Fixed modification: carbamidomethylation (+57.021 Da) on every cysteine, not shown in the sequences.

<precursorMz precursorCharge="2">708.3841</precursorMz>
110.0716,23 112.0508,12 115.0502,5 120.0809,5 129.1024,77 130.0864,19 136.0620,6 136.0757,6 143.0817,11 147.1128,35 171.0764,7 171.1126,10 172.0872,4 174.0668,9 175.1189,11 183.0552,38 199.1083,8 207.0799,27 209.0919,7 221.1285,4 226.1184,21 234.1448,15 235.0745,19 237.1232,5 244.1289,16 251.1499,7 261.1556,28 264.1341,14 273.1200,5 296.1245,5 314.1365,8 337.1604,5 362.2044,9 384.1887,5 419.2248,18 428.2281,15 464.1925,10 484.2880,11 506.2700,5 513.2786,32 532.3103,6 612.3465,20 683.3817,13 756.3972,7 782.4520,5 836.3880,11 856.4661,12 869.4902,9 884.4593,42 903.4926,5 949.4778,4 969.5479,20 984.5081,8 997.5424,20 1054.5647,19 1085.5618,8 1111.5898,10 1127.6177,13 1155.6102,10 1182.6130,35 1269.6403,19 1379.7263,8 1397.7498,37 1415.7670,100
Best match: RLQDVSGQLGTNK - 99%
Mods: none; Chemical formula: C58H102N20O21; Calculated mass: 1414.7528 Da; Share of listed intensity explained: 51%; Bonds covered: 8 of 12
Explained peaks: 129.1024 (y1-H2O+); 130.0864 (y1-NH3+); 147.1128 (y1+); 244.1289 (y2-NH3+); 261.1556 (y2+); 273.1200 (internal SGQ); 362.2044 (y3+); 419.2248 (y4+); 513.2786 (b4+); 532.3103 (y5+); 612.3465 (b5+); 756.3972 (b7+); 856.4661 (a8+); 884.4593 (b8+); 903.4926 (y9+); 969.5479 (a9+); 997.5424 (b9+); 1054.5647 (b10+); 1127.6177 (a11+); 1155.6102 (b11+); 1415.7670 (prec+)

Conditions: Species listed for the study: Spodoptera frugiperda and Trichoplusia ni. Experimental condition: strain: Sf21; material: cells; extract: tryptic peptides, high pH reversed-phase prefractionated; method: MaxQuant Andromeda peak list, HCD FTMS. enzyme=trypsin. Note that fragments of known charge are reported as if singly charged.